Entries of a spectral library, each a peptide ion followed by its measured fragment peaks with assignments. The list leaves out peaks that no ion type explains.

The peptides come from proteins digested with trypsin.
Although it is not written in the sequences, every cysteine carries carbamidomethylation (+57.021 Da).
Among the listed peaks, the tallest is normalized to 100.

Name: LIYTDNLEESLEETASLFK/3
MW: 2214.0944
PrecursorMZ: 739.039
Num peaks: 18
199.180 100 a2
227.175 42 b2
243.133 17 internal LE
294.180 16 y2
390.243 12 b3
493.227 10 internal IYTD
494.297 41 y4
495.308 12 y4 M+1
565.328 15 y5
666.382 57 y6
720.355 15 b6
777.421 15 y7-H2O
795.423 78 y7
833.444 20 b7
906.466 13 y8-H2O
924.464 84 y8
1124.578 39 y10
1382.684 16 y12
Confidence: almost certain, 99%

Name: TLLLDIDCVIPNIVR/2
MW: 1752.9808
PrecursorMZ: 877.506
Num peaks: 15
86.095 32 L/I immonium
187.135 37 a2
215.132 64 b2
325.186 27 internal IPN
328.221 48 b3
342.194 33 internal LLD
457.225 16 internal LDID
581.333 27 y5-NH3
598.359 80 y5
711.463 68 y6
970.526 56 y8
1085.588 100 y9
1198.623 39 y10
1313.656 19 y11
1426.804 43 y12
Confidence: highly likely, 90%

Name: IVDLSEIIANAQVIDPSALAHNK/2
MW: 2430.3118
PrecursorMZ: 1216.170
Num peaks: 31
213.152 10 b2
261.146 12 y2
328.180 45 b3
330.161 32 internal LSE
381.186 8 y3-NH3
398.209 38 y3
413.272 12 a4
425.235 11 internal VIDP
440.246 11 internal PSALA
441.264 10 b4
443.246 16 internal LSEI
445.185 10 internal DLSE
469.250 26 y4
577.300 25 internal PSALAH
582.326 14 y5
629.344 11 a6
639.336 23 b6-H2O
653.368 23 y6
657.340 17 b6
752.414 10 b7-H2O
770.435 20 b7
820.432 15 y8-NH3
837.471 100 y8
883.522 8 b8
952.496 24 y9
1065.566 15 y10
1066.586 13 y10 M+1
1164.639 29 y11
1275.675 20 y12-NH3
1292.691 9 y12
1477.758 15 y14
Confidence: almost certain, 99%